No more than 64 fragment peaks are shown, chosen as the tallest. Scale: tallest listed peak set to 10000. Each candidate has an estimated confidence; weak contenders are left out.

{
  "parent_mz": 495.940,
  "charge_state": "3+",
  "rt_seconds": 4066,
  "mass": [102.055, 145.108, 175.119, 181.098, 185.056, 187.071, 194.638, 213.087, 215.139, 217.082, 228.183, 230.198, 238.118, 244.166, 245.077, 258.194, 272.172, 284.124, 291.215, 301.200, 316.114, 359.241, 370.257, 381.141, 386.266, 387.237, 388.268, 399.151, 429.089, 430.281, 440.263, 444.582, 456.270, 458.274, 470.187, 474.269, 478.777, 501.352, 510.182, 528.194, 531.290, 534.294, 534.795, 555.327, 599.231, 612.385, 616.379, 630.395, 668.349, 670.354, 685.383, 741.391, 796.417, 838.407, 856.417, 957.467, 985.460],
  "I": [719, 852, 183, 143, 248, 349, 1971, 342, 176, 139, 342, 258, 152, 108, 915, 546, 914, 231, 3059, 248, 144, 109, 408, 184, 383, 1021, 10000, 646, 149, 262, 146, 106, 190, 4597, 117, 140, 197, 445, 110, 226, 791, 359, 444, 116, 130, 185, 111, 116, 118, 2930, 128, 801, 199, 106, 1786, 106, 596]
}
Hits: {"[iTRAQ4plex]-LEAPDADELPK[iTRAQ4plex]": "99%"}
Mods: an iTRAQ 4-plex tag on the N-terminus and an iTRAQ 4-plex tag on K11
Elemental formula: C60[13C]6H108N14[15N]2O22
Calculated monoisotopic mass: 1484.7966 Da
Share of listed intensity explained: 84%
Cleavages seen: 10 of 10
Order taken from the database: none
Fragment assignments: [(291.22, "y1"), (388.27, "y2"), (194.64, "y2 2+"), (501.35, "y3"), (630.40, "y4"), (258.19, "b1"), (387.24, "b2"), (458.27, "b3"), (555.33, "b4"), (670.35, "b5"), (741.39, "b6"), (856.42, "b7"), (985.46, "b8"), (370.26, "y2-H2O"), (612.39, "y4-H2O"), (440.26, "b3-H2O"), (838.41, "b7-H2O"), (230.20, "a1"), (359.24, "a2"), (430.28, "a3"), (957.47, "a8"), (187.07, "internal DA"), (213.09, "internal PD"), (217.08, "internal DE-CO"), (245.08, "internal DE"), (284.12, "internal APD"), (316.11, "internal ADE"), (399.15, "internal PDAD"), (528.19, "internal PDADE"), (102.06, "immonium E"), (145.11, "tag ion")]

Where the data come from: Organism: Homo sapiens. The digesting enzyme was trypsin. For these measurements the instrument was LTQ Orbitrap Velos.